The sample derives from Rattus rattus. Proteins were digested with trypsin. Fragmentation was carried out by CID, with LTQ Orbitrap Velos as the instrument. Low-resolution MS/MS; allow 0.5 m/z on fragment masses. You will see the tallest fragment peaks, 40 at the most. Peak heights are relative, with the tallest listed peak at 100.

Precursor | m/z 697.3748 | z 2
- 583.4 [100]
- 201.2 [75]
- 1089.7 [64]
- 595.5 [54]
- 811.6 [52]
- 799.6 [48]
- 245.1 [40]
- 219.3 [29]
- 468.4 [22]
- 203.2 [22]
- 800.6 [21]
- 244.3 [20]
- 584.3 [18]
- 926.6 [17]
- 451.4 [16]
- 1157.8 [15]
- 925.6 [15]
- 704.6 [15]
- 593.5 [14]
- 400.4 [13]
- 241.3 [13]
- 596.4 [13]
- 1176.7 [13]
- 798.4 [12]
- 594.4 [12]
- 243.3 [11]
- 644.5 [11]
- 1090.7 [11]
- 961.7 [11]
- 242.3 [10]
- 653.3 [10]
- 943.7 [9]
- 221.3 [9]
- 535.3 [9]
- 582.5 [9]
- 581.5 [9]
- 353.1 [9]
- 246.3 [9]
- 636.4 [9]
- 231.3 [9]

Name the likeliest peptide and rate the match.
- [+304.2054]-YDTDGSK[+304.2054] (prob. 95%)

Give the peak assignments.
- 451.4: y1
- 468.4: b1
- 583.4: b2
- 584.3: b2 iso1
- 595.5: y3
- 596.4: y3 iso1
- 799.6: b4
- 800.6: b4 iso1
- 811.6: y5
- 925.6: b6-H2O
- 926.6: y6